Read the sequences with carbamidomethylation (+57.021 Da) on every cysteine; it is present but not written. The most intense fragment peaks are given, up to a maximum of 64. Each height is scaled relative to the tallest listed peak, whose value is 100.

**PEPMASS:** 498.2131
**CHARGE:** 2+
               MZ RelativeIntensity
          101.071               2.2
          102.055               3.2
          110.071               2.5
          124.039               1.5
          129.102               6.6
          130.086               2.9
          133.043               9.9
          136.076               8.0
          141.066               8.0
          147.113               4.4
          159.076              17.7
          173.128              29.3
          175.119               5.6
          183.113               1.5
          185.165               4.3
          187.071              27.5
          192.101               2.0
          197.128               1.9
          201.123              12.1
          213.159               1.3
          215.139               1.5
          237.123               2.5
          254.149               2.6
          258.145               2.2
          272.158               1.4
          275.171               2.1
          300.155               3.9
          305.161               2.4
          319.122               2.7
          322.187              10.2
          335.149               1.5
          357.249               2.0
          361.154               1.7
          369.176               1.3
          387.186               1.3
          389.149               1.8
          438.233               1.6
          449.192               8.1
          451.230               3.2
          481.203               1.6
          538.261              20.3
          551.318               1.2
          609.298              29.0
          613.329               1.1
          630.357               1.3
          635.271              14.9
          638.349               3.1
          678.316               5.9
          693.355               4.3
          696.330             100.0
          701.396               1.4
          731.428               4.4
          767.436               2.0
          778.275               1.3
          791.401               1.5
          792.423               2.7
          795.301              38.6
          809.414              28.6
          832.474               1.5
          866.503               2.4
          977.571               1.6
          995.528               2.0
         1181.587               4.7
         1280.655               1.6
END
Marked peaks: 175.119 = y1 +R, 335.149 = y2 +C, 449.192 = y3 +N, 635.271 = y4 +W, 795.301 = y5 +C, 201.123 = b2 +SL, 361.154 = b3 +C, 778.275 = y5-NH3, 183.113 = b2-H2O, 173.128 = a2, 133.043 = immonium C(cam)
Suggested sequence: SLCWNCR
Assignment confidence: 0.99
Formula: C40H62N14O12S2; Calculated mass: 994.4113 Da; Error: +0.3 ppm; Matched intensity: 26%; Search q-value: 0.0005; Neutral mass: 994.412 Da

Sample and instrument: The sample analysed here came from Nicotiana benthamiana. Sample details: material: leaf nuclear fractions and isolated Cajal bodies; extract: fluorescence-activated sorted nuclei and particles, crosslink reversed; method: label-free, Orbitrap Exploris 480, top20 HCD; pooled peak list. Proteins were proteolysed with trypsin. The software merged each recognised isotope cluster into one peak at charge 1.